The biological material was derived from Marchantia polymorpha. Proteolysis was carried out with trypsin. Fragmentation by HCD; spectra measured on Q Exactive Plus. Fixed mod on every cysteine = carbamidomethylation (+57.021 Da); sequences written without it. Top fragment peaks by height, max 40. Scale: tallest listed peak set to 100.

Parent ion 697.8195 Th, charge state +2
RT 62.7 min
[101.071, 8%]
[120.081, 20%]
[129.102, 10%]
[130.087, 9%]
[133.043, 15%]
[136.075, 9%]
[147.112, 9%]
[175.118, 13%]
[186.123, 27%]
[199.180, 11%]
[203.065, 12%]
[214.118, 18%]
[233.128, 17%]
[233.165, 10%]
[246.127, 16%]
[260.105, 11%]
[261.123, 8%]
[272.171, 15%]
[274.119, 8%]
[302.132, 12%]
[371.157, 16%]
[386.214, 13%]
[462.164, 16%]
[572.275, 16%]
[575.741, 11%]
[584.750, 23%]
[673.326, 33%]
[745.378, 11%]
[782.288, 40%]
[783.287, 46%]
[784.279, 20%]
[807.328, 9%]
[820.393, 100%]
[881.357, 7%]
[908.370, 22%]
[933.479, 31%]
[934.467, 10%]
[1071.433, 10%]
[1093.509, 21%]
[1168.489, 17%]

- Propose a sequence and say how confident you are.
  SDVCIFTADNPR (near certain)

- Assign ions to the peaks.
  175.118 y1
272.171 y2
386.214 y3
572.275 y5
673.326 y6
820.393 y7
933.479 y8
1093.509 y9
203.065 b2
302.132 b3
462.164 b4
246.127 internal CI-CO
260.105 internal VC
274.119 internal CI
120.081 Imm-F
133.043 Imm-C(cam)

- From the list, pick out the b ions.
  b2, b3 and b4.

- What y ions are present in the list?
  y1, y2, y3, y5, y6, y7, y8 and y9.